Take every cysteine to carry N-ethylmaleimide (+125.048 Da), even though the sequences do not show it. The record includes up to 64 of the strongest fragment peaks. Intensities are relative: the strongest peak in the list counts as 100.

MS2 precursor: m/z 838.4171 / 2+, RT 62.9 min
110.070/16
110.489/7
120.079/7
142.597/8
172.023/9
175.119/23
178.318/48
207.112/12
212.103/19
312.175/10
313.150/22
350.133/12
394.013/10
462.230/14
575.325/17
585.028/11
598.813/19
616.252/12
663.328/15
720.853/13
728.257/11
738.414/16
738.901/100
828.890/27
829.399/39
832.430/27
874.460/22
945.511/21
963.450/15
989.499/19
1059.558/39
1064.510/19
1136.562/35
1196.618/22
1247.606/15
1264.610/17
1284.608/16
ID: PNTVQFDADLLNNSK
ID confidence: confident
Modifications: none
Formula: C72H114N20O26
Monoisotopic mass: 1674.8213 Da
Explained intensity: 33%
Order not shown by the fragments: P1-N2, A8-L10, N12-K15
Peaks accounted for:
110.070/16 none
110.489/7 none
120.079/7 imm(F)
142.597/8 none
172.023/9 none
175.119/23 none
178.318/48 none
207.112/12 none
212.103/19 b2
312.175/10 none
313.150/22 b3
350.133/12 none
394.013/10 none
462.230/14 y4
575.325/17 y5
585.028/11 none
598.813/19 none
616.252/12 none
663.328/15 none
720.853/13 none
728.257/11 none
738.414/16 none
738.901/100 none
828.890/27 none
829.399/39 precursor-H2O 2+
832.430/27 none
874.460/22 y8
945.511/21 none
963.450/15 none
989.499/19 y9
1059.558/39 none
1064.510/19 none
1136.562/35 y10
1196.618/22 b11-H2O
1247.606/15 y11-NH3
1264.610/17 y11
1284.608/16 none

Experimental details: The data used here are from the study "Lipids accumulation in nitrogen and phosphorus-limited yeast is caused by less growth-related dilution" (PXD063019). The study's record names Yarrowia lipolytica and Rhodotorula toruloides. Enzymatic digestion was performed using trypsin. Frag. method: HCD.